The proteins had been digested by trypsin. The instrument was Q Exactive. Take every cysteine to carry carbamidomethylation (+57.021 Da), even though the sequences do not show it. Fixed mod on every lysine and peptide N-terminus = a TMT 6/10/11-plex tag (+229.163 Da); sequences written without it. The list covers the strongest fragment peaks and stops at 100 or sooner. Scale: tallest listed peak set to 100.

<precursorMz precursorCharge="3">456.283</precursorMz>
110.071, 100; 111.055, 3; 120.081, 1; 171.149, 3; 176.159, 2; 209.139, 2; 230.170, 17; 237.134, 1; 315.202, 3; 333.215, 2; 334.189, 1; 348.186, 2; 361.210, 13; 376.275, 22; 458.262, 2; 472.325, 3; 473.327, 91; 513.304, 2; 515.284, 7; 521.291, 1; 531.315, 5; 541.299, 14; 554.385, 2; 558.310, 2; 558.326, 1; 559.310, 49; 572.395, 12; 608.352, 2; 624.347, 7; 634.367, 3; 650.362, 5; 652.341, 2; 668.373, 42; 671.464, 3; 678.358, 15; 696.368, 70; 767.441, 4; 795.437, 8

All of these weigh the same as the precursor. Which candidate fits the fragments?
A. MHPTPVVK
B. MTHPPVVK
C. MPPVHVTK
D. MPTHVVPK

Candidate D. Counting the matched b and y ions gives 4 for A, 4 for B, 3 for C and 9 for D.

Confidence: 0.99
Assigned peaks: 376.275 is y1 +K, 473.327 is y2 +P, 572.395 is y3 +V, 671.464 is y4 +V, 361.210 is b1 +M, 458.262 is b2 +P, 559.310 is b3 +T, 696.368 is b4 +H, 795.437 is b5 +V, 554.385 is y3-H2O, 541.299 is b3-H2O, 678.358 is b4-H2O, 333.215 is a1, 531.315 is a3, 668.373 is a4, 767.441 is a5, 209.139 is int. HV-CO, 237.134 is int. HV, 110.071 is immonium H, 230.170 is intact tag